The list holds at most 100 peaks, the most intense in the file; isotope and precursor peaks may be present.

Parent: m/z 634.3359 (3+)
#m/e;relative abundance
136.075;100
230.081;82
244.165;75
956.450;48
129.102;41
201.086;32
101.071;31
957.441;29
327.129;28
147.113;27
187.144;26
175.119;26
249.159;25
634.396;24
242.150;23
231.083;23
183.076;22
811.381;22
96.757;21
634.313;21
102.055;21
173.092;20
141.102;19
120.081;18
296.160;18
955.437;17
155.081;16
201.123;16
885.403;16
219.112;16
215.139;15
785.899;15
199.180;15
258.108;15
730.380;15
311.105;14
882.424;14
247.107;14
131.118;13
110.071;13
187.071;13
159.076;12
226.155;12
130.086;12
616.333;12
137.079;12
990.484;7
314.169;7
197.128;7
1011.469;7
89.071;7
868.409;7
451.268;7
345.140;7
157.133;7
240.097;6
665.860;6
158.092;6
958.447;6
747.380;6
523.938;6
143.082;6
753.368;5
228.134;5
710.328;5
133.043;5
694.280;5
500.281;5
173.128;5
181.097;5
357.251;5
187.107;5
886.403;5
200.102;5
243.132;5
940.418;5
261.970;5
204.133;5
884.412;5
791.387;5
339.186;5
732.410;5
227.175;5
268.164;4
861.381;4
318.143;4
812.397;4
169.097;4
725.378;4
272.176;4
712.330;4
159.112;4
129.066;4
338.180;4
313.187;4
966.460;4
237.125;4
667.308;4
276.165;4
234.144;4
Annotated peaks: y2 at 244.165 | y1-18 at 129.102 | b2 at 201.086 | Imm-Q at 101.071 | int. QES-18 at 327.129 | y1 at 147.113 | b2-18 at 183.076 | a1 at 102.055 | a2 at 173.092 | b3-18 at 296.160 | y14-17^2+ at 785.899 | y13^2+ at 730.380 | y2-18 at 226.155 | y1-17 at 130.086 | y11^2+ at 616.333 | b3 at 314.169 | int. QES at 345.140 | y12^2+ at 665.860 | y3 at 357.251 | int. ALQ at 313.187
Match: EALQEVSSLQESKDIPK
Match confidence: 0.99
Modifications: none
Molecular formula: C81H137N21O31
Calculated mass: 1899.9789 Da
Precursor error: +3.6 ppm
Intensity explained: 29%
Cleavages seen: 8 of 16
From protein: Nucleolar protein 56 (TRIADDRAFT_28215, B3S2U4)
Location: 423-439
Order taken from the database: E1-A2, S7-D14

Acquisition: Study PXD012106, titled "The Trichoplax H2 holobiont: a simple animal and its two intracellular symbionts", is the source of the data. Taxon: Trichoplax sp. H2. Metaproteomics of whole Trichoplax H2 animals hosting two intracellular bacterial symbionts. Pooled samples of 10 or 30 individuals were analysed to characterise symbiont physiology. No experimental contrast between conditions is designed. Experimental condition: material: whole animals. Enzyme: trypsin. Recorded with HCD fragmentation (instrument: Q Exactive).